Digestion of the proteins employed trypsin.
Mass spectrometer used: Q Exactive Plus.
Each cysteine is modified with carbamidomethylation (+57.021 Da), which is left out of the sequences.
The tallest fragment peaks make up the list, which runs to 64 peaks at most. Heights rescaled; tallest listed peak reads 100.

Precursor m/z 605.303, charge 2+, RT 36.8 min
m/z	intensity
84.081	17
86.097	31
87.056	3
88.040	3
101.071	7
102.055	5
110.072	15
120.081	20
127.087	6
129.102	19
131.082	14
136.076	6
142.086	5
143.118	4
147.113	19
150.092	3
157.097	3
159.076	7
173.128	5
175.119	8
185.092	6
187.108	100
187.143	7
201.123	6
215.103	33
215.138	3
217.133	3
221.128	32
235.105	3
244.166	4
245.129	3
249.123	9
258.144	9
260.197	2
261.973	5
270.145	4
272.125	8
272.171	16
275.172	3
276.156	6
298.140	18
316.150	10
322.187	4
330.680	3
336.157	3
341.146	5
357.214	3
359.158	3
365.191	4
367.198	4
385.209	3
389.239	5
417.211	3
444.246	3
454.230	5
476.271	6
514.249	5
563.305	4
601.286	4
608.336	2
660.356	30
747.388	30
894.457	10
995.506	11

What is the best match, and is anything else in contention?
DVTFSPSSIEK
Match confidence: 0.99

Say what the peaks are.
imm K-NH3 84.081
imm L/I 86.097
a1 88.040
imm E 102.055
imm F 120.081
y1-H2O 129.102
y1 147.113
SP-CO internal 157.097
VT-CO internal 173.128
SP internal 185.092
a2 187.108
VT internal 201.123
b2 215.103
TF-CO internal 221.128
TF internal 249.123
y2-H2O 258.144
SPS internal 272.125
y2 276.156
b3-H2O 298.140
b3 316.150
y6(2+) 330.680
TFS internal 336.157
SPSS internal 359.158
y7-H2O(2+) 365.191
PSSI internal 385.209
y3 389.239
y4 476.271
PSSIE internal 514.249
y5 563.305
y6 660.356
y7 747.388
y8 894.457
y9 995.506